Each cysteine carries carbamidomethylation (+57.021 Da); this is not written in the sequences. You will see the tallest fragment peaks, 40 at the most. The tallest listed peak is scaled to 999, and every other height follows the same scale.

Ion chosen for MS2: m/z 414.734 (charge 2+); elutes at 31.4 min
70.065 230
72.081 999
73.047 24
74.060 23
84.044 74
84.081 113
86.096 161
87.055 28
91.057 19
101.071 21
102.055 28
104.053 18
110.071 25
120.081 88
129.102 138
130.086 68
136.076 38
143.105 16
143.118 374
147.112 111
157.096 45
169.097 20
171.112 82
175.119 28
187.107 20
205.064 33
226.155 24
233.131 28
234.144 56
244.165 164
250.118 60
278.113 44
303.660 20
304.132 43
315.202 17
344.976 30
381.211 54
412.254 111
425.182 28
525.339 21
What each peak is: {"147.112": "y1", "244.165": "y2", "315.202": "y3", "412.254": "y4", "525.339": "y5", "157.096": "b2", "304.132": "b3", "130.086": "y1-17", "226.155": "y2-18", "129.102": "a2", "169.097": "internal-PA", "205.064": "internal-GM(ox)", "70.065": "imm P", "72.081": "imm V", "84.081": "imm K-17", "86.096": "imm L/I", "104.053": "imm M"}
Rank 1: VGM(ox)IPAPK (prob. 99%)
Bond coverage: 6 of 7
Protein: SURP and G-patch domain-containing protein 2 (SUGP2, Q8IX01)
Neutral mass: 827.453 Da
Order taken from the database: V1-G2

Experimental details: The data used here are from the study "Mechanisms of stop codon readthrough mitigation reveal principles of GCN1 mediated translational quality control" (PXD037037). Organisms in this study: Caenorhabditis elegans and Homo sapiens. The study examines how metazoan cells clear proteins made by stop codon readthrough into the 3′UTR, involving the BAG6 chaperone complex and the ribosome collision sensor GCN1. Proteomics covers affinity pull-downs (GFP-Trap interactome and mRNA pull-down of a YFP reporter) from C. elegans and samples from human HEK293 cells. Digestion protease: trypsin. For these measurements the instrument was Q Exactive HF and fragmentation was done by HCD.